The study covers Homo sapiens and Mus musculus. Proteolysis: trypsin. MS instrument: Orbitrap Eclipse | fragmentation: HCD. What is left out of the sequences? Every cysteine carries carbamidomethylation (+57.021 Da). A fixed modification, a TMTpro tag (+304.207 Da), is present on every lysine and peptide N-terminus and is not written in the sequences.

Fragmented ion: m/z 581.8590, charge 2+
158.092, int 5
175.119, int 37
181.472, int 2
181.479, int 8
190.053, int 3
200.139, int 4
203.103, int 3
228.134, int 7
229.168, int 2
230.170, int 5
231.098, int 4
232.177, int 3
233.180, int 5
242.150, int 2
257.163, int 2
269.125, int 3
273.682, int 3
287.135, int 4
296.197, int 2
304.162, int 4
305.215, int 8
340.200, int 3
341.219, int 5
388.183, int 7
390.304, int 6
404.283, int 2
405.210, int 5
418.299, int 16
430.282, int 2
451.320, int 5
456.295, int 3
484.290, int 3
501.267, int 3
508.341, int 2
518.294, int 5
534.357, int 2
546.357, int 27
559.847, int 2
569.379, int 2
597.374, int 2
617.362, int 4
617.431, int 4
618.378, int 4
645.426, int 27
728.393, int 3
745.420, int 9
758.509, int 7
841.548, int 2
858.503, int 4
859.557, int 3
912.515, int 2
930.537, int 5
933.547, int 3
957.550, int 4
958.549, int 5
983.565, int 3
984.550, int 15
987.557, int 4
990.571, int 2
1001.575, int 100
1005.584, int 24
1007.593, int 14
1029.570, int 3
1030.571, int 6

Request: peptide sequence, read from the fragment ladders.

The precursor's neutral mass is 1161.703 Da, given m/z 581.8590 and charge 2+.

y-ion ladder, read starting at the C-terminus, from H2O plus a proton (19.018):
y1 175.119: +156.101 = R
y2 304.162: +129.043 = E
y3 405.210: +101.048 = T
y4 518.294: +113.084 = L/I
y5 617.362: +99.068 = V
y6 745.420: +128.058 = Q
From the last y ion to the intact peptide (MH+): 417.29 = L/I with the terminal +304.21

The b-ion series, read from the N-terminus, with a start of 1.007 (one proton):
b1 418.299: +417.292 = L/I with the terminal +304.21
b2 546.357: +128.058 = Q
b3 645.426: +99.069 = V
b4 758.509: +113.083 = L/I
b5 859.557: +101.048 = T
Remaining mass between the last b ion and MH+ - H2O: 285.14 = maybe E + R, or V + W; order not shown

The peptide matched here is IQVITER; its mass is calculated as 1161.704 Da. Note that the steps do not separate L from I.

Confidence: 99%
Peak identities:
y1-NH3	158.092
y1	175.119
y2-NH3	287.135
y2	304.162
cleaved tag	305.215
internal-QVI	341.219
y3-NH3	388.183
a1	390.304
y3	405.210
b1	418.299
y4-NH3	501.267
y4	518.294
b2	546.357
y5	617.362
a3	617.431
b3	645.426
y6-NH3	728.393
y6	745.420
b4	758.509
b5-H2O	841.548
b5	859.557